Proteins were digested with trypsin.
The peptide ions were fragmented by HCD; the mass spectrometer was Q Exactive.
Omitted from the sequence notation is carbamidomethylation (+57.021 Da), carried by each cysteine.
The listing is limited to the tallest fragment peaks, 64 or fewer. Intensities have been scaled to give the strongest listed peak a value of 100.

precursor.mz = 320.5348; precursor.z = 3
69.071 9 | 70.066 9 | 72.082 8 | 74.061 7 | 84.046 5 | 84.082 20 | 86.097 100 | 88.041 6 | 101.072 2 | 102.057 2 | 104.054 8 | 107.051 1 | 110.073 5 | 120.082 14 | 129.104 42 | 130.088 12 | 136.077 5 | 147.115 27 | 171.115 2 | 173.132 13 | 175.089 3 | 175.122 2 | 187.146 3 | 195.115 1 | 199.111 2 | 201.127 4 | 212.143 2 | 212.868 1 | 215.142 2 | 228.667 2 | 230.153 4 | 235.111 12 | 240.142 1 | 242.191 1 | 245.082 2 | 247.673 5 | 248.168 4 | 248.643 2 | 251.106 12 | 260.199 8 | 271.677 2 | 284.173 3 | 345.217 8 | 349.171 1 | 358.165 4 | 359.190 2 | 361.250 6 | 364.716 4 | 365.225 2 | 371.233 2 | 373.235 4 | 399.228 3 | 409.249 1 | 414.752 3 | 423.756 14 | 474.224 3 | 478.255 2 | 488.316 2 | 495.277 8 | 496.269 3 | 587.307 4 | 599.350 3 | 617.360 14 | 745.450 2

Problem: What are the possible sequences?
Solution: LTKEDIIK
Estimated confidence: very strong, 99%

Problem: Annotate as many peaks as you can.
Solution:
147.115: y1
74.061: y1 2+
260.199: y2
187.146: y3 2+
488.316: y4
617.360: y5
745.450: y6
373.235: y6 2+
423.756: y7 2+
215.142: b2
587.307: b5
129.104: y1-H2O
130.088: y1-NH3
242.191: y2-H2O
599.350: y5-H2O
364.716: y6-NH3 2+
414.752: y7-H2O 2+
212.143: internal TK-H2O
230.153: internal TK
245.082: internal ED
358.165: internal EDI
474.224: internal TKED
84.046: immonium E-H2O
84.082: immonium K-NH3
86.097: immonium L/I
88.041: immonium D
102.057: immonium E

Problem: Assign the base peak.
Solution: m/z 86.097 represents immonium L/I, namely the immonium ion of leucine or isoleucine.

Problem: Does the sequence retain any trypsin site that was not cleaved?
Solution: 1, on the C-terminal side of K3.

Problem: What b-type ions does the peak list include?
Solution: b2 and b5.